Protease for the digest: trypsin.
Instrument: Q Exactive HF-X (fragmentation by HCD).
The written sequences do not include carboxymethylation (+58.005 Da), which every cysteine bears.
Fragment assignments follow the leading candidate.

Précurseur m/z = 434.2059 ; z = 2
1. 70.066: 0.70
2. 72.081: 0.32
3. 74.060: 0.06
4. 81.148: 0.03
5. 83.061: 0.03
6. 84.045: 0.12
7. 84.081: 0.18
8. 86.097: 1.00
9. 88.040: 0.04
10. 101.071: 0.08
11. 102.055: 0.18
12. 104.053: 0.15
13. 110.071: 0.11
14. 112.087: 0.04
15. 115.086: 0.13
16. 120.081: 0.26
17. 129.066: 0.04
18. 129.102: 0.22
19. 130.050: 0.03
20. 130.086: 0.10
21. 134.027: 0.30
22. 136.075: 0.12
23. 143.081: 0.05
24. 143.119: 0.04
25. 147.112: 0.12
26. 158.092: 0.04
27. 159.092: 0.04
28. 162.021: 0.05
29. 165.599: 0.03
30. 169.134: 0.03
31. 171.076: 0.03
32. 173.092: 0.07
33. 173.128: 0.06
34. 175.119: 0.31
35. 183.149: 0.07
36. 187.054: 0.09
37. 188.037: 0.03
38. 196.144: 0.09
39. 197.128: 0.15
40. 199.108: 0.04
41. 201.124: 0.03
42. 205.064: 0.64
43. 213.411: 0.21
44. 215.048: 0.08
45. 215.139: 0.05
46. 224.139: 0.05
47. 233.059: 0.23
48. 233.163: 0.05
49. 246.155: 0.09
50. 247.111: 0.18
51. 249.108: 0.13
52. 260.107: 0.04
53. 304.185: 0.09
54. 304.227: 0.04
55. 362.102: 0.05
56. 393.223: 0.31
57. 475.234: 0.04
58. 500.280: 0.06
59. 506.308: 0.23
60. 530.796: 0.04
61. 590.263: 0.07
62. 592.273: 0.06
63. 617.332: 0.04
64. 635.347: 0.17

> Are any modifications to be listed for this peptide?
No, none.

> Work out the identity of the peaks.
y1 (175.119), y2 (246.155), y3 (393.223), y4 (506.308), y5 (635.347), b2 (233.059), b3 (362.102), y1-NH3 (158.092), b2-H2O (215.048), a1 (134.027), a2 (205.064), imm(E-H2O) (84.045), imm(L/I) (86.097), imm(E) (102.055), imm(R-NH3) (112.087), imm(F) (120.081)

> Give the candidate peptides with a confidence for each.
CAEIFAR
Confidence: almost certain, 99%

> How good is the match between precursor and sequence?
The expected m/z is 434.2051, making the error +1.9 ppm.

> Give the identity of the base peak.
That peak, m/z 86.097, is imm(L/I): the immonium ion of leucine or isoleucine.

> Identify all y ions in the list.
y1, y2, y3, y4 and y5.

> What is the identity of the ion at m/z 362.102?
m/z 362.102 is b3: the first 3 residues (CAE), charge 1+.